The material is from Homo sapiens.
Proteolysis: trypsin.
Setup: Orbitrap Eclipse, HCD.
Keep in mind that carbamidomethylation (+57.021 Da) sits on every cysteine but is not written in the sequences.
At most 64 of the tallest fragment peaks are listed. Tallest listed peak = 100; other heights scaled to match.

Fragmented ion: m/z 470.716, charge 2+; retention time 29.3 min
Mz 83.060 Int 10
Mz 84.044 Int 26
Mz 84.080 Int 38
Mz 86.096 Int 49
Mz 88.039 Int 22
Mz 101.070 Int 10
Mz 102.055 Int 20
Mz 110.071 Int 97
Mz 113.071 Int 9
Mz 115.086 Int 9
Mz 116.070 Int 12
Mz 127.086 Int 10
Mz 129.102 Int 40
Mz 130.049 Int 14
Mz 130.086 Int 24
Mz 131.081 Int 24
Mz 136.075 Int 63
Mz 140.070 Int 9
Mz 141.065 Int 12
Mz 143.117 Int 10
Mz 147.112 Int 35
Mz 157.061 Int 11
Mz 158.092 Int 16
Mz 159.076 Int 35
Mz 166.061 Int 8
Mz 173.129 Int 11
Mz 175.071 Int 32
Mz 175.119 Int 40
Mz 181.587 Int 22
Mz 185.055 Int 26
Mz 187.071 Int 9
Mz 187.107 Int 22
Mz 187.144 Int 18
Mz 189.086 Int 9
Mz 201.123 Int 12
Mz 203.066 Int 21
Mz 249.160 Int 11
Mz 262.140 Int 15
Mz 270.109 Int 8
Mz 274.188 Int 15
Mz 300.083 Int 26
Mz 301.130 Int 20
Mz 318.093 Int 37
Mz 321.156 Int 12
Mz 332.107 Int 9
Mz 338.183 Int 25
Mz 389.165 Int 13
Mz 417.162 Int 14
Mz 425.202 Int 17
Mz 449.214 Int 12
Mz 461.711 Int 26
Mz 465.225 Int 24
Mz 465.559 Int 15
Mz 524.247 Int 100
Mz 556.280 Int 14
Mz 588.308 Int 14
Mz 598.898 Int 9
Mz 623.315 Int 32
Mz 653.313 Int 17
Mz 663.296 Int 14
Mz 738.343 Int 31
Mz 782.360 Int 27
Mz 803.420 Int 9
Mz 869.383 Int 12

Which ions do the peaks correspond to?
imm Y: 136.075
imm L/I: 86.096
y1-H2O: 129.102
imm K-NH3: 84.080
y1: 147.112
b2: 159.076
y6: 782.360
imm E-H2O: 84.044
precursor-H2O²⁺: 461.711
a2: 131.081
y1-NH3: 130.086
imm D: 88.039
imm E: 102.055
y3: 425.202
y5: 653.313
y2: 262.140
y7: 869.383
b2-H2O: 141.065
internal-SED: 332.107
b3-H2O: 270.109

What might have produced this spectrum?
ASEDIYDK, 99%

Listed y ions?
y1, y2, y3, y5, y6 and y7.

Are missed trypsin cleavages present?
No site was missed.

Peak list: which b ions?
b2.